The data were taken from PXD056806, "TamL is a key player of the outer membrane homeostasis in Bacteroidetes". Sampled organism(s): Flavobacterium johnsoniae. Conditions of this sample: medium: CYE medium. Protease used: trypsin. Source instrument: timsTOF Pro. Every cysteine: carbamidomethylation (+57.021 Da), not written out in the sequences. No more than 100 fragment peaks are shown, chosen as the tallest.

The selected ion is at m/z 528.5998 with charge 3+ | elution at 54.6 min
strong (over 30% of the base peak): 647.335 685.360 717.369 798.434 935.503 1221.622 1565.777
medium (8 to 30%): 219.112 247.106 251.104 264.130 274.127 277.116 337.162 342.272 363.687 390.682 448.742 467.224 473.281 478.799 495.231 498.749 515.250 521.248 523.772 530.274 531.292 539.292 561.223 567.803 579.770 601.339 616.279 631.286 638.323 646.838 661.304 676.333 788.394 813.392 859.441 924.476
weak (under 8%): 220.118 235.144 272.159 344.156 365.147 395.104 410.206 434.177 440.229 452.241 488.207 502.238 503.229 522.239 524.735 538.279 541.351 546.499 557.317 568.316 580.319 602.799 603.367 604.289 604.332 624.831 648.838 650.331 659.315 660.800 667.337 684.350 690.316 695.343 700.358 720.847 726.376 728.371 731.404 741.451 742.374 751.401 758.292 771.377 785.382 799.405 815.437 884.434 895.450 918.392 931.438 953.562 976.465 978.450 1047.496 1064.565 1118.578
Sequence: QYASAQHIFEYVK (confident)
Chemical formula: C74H106N18O21 | Precursor mass error: -0.3 ppm | Precursor neutral mass: 1582.778 Da | Order not shown by the fragments: A5-Q6, F9-K13
Peak labels: {"337.162": "internal AQH", "503.229": "b5-H2O", "515.250": "b9-NH3++", "523.772": "y8-NH3++", "567.803": "y9++", "579.770": "b10-NH3++", "602.799": "y10-NH3++", "631.286": "b6-H2O", "638.323": "y11-NH3++", "646.838": "y11++", "660.800": "b11-H2O++", "661.304": "b11-NH3++", "685.360": "y5", "728.371": "y12++", "798.434": "y6", "935.503": "y7", "1221.622": "y10"}